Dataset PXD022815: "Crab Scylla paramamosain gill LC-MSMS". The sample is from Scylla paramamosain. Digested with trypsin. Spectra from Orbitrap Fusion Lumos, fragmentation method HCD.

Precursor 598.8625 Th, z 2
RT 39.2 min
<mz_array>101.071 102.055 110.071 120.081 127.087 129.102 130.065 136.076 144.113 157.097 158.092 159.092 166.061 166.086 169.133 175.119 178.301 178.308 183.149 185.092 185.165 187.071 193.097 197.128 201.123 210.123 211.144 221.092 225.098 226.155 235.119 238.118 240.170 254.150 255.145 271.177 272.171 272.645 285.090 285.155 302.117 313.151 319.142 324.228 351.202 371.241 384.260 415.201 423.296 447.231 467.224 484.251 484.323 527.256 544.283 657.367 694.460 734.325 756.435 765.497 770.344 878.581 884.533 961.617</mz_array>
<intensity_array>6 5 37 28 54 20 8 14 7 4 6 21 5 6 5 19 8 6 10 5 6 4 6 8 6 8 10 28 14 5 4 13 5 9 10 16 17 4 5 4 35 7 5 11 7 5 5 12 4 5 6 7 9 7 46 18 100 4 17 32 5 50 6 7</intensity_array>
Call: K(+43.01)M(+15.99)LAPILVPR, 0.80; alternatively (+43.01)-KM(+15.99)LAPILVPR, 0.05
Positional isomers that this scan does not fully resolve.
Precursor neutral mass: 1195.710 Da
Explained peaks (best match): {"144.113": "a1", "158.092": "y1-NH3", "175.119": "y1", "255.145": "y2-NH3", "272.171": "y2", "302.117": "b2-NH3", "319.142": "b2", "324.228": "PIL internal", "371.241": "y3", "415.201": "b3-NH3", "423.296": "PILV internal", "484.323": "y4", "694.460": "y6", "765.497": "y7", "878.581": "y8", "961.617": "y9-CH4SO"}